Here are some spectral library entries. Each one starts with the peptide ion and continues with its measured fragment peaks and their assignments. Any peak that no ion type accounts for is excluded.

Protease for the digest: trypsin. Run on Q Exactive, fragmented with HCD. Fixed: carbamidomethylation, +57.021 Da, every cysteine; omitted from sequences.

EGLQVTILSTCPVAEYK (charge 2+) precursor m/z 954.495
m=101.071;h=169 [imm Q]
m=129.103;h=64 [y1-H2O]
m=136.076;h=78 [imm Y]
m=147.113;h=109 [y1]
m=171.112;h=75 [internal GL]
m=183.112;h=52 [internal VT-H2O]
m=187.072;h=213 [b2]
m=200.139;h=95 [internal QV-CO]
m=201.124;h=75 [internal VT]
m=228.134;h=124 [internal QV]
m=242.150;h=179 [internal LQ]
m=282.145;h=223 [b3-H2O]
m=299.172;h=328 [internal GLQ]
m=300.153;h=186 [b3]
m=310.177;h=230 [y2]
m=311.172;h=117 [internal QVT-H2O]
m=329.181;h=58 [internal QVT]
m=398.241;h=61 [internal GLQV]
m=400.222;h=62 [a4]
m=410.204;h=372 [b4-H2O]
m=421.210;h=91 [y3-H2O]
m=428.215;h=425 [b4]
m=439.218;h=98 [y3]
m=499.290;h=155 [a5]
m=509.275;h=150 [b5-H2O]
m=510.257;h=301 [y4]
m=527.284;h=217 [b5]
m=610.322;h=257 [b6-H2O]
m=628.333;h=140 [b6]
m=706.379;h=595 [y6]
m=723.404;h=232 [b7-H2O]
m=866.409;h=276 [y7]
m=967.456;h=300 [y8]
m=1054.489;h=893 [y9]
m=1149.557;h=72 [y10-H2O]
m=1167.574;h=999 [y10]
m=1280.658;h=386 [y11]
m=1381.706;h=876 [y12]
m=1480.772;h=268 [y13]
Est. probability: 0.99